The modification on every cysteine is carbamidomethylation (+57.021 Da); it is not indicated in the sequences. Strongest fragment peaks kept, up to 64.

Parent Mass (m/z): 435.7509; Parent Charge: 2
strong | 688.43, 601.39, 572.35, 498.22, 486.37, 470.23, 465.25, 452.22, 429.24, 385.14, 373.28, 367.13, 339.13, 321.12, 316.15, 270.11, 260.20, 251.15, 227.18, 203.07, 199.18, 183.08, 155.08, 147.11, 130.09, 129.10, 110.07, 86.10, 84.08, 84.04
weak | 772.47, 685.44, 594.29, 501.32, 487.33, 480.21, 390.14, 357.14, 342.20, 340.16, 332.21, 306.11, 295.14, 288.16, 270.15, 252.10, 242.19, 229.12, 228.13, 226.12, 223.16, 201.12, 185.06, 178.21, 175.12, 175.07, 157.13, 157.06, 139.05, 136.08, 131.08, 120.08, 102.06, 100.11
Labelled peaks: 147.11 y1 | 260.20 y2 | 373.28 y3 | 486.37 y4 | 601.39 y5 | 688.43 y6 | 183.08 b2 | 270.11 b3 | 385.14 b4 | 498.22 b5 | 129.10 y1-H2O | 130.09 y1-NH3 | 242.19 y2-H2O | 252.10 b3-H2O | 367.13 b4-H2O | 480.21 b5-H2O | 84.04 a1 | 155.08 a2 | 357.14 a4 | 470.23 a5 | 175.07 SD-CO internal | 185.06 SD-H2O internal | 199.18 IL-CO internal | 201.12 DI-CO internal | 203.07 SD internal | 227.18 IL internal | 229.12 DI internal | 316.15 SDI internal | 342.20 DIL internal | 429.24 SDIL internal | 84.08 Imm-K-NH3 | 86.10 Imm-L/I | 102.06 Imm-E
Call: [Glu->pyro-Glu]-EASDILLK 99%
Elemental formula: C39H67N9O13 | Intensity explained: 81% | Cleavages seen: 6 of 7

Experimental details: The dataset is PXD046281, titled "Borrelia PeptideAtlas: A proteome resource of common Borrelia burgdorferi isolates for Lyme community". The sample analysed here came from Borreliella burgdorferi. Sample conditions: run type: fraction series; strain: B31-5A4; extract: total proteome, high pH reversed-phase fractionation; fraction: fraction 9.